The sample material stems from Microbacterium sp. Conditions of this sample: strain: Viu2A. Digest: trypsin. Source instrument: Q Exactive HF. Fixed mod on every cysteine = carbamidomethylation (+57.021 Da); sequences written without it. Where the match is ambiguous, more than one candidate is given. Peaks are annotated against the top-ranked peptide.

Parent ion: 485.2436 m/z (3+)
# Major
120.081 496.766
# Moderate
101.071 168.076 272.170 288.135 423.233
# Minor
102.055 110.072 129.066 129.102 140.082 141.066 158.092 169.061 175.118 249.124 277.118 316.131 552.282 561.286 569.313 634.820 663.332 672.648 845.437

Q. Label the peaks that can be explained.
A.
mz,ion
175.118,y(1)
272.170,y(2)
423.233,y(8)++
496.766,y(9)++
561.286,y(10)++
634.820,y(11)++
663.332,y(12)++
569.313,y(5)-NH3
552.282,y(10)-H2O++
168.076,b(2)-H2O
169.061,b(2)-NH3
316.131,b(3)-NH3
101.071,a(1)
158.092,a(2)
249.124,FE-CO internal
277.118,FE internal
102.055,E immonium
120.081,F immonium

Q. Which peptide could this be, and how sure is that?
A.
1) QGFEFGTTTGRPR (confidence 99%)

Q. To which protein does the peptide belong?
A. Adenylosuccinate synthase (NMQ05_00465, A0ACD4B5X1, Microbacterium maritypicum), residues 292 to 304; the same sequence is also encoded elsewhere (other genes: 1).

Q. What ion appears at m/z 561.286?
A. The peak at m/z 561.286 is the ion y(10)++, which here means the last 10 residues (EFGTTTGRPR), charge 2+.

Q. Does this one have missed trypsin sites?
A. The peptide contains none.